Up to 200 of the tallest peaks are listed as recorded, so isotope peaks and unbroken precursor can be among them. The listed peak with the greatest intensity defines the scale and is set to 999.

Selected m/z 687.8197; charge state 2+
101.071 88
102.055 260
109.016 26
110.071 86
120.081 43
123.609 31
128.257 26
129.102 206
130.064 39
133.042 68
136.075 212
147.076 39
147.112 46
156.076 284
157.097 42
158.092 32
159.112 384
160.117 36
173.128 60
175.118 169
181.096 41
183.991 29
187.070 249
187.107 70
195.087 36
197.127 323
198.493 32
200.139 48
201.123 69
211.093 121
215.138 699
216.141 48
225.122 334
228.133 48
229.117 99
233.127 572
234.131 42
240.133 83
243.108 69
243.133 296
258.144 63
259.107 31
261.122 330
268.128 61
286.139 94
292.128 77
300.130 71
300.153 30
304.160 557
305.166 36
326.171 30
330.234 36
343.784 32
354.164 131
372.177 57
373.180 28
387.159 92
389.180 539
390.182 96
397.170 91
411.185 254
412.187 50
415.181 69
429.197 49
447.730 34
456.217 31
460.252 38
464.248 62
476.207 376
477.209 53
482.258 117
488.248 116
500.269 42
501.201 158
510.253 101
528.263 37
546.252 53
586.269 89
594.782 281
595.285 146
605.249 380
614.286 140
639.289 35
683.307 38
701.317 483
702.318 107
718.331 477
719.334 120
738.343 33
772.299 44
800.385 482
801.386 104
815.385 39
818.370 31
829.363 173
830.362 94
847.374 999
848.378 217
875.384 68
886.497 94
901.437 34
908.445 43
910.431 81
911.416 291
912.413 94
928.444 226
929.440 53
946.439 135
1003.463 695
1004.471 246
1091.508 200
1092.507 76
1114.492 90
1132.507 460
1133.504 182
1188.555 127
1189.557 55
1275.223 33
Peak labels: [(175.118, "y1 +R"), (304.160, "y2 +E"), (476.207, "y4 +GD"), (605.249, "y5 +E"), (718.331, "y6 +L"), (847.374, "y7 +E"), (946.439, "y8 +V"), (1003.463, "y9 +G"), (1132.507, "y10 +E"), (243.133, "b2 +EL"), (372.177, "b3 +E"), (429.197, "b4 +G"), (528.263, "b5 +V"), (158.092, "y1-NH3"), (829.363, "y7-H2O"), (1114.492, "y10-H2O"), (225.122, "b2-H2O"), (354.164, "b3-H2O"), (411.185, "b4-H2O"), (510.253, "b5-H2O"), (639.289, "b6-H2O"), (102.055, "a1"), (215.138, "a2"), (500.269, "a5"), (129.102, "GV-CO internal"), (157.097, "GV internal"), (187.070, "EG internal"), (201.123, "VE-CO internal"), (229.117, "VE internal"), (268.128, "EGV-H2O internal"), (286.139, "EGV internal"), (300.153, "LEG internal"), (415.181, "EGVE internal"), (216.141, "a2 isotope"), (305.166, "y2 isotope"), (373.180, "b3 isotope"), (412.187, "b4-H2O isotope"), (477.209, "y4 isotope"), (719.334, "y6 isotope"), (830.362, "y7-H2O isotope"), (848.378, "y7 isotope"), (1004.471, "y9 isotope"), (1133.504, "y10 isotope")]
Proposed peptide: ELEGVELEGDER 99%
Modifications: none
Elemental formula: C56H91N15O25
Mass error: -4.5 ppm
Backbone bonds with an ion: 9 of 11
From protein: Tropomyosin-2-like (LOC116295717, A0A6P8I3W1)
Observed mass: 1373.625 Da

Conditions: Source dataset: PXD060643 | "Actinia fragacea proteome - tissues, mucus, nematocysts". This one is from Actinia fragacea. Recorded for this sample: extract: SDT buffer protein extract, trypsin digest. Proteins were proteolysed with trypsin. Instrument used: Q Exactive HF.